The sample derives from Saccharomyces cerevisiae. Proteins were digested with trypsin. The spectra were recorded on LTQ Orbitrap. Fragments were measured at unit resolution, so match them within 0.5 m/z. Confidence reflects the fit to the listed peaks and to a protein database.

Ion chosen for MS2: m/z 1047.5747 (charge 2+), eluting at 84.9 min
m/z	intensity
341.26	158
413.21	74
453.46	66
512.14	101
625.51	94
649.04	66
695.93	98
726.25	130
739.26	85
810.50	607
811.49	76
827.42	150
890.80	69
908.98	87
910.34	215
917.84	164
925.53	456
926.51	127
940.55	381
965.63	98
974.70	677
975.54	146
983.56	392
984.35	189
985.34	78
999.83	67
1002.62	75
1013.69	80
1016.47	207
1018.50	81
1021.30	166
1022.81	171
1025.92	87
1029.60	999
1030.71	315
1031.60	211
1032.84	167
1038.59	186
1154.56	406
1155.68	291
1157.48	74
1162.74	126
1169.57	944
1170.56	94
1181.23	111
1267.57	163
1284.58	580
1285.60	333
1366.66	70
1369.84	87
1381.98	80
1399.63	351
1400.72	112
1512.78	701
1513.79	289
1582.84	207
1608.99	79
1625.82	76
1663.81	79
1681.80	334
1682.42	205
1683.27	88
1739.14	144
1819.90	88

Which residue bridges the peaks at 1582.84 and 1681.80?
Spacing 98.96 -> valine (V), residue mass 99.07.

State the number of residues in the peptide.
The peptide is 19 residues long.

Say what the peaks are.
* 413.21 = y3
* 512.14 = y4
* 625.51 = y5 or b12-H2O^2
* 726.25 = y6
* 810.50 = b7
* 811.49 = b7 isotope
* 827.42 = y7
* 925.53 = b8
* 926.51 = b8 isotope
* 940.55 = y8
* 965.63 = b18-H2O^2 or b9-NH3
* 974.70 = b18^2 or y18-H2O^2
* 983.56 = y18^2
* 1038.59 = p-H2O^2
* 1154.56 = b11
* 1155.68 = b11 isotope
* 1169.57 = y11
* 1170.56 = y11 isotope
* 1267.57 = b12 or y12-NH3
* 1284.58 = y12
* 1285.60 = y12 isotope
* 1399.63 = y13
* 1400.72 = y13 isotope
* 1512.78 = y14
* 1513.79 = y14 isotope
* 1582.84 = b15
* 1625.82 = y15
* 1663.81 = b16-H2O
* 1681.80 = b16

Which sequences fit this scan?
KLNLILDDGGDLTTLVHEK 99%

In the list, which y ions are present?
y3, y4, y6, y7, y8, y11, y12, y13, y14, y15 and y18.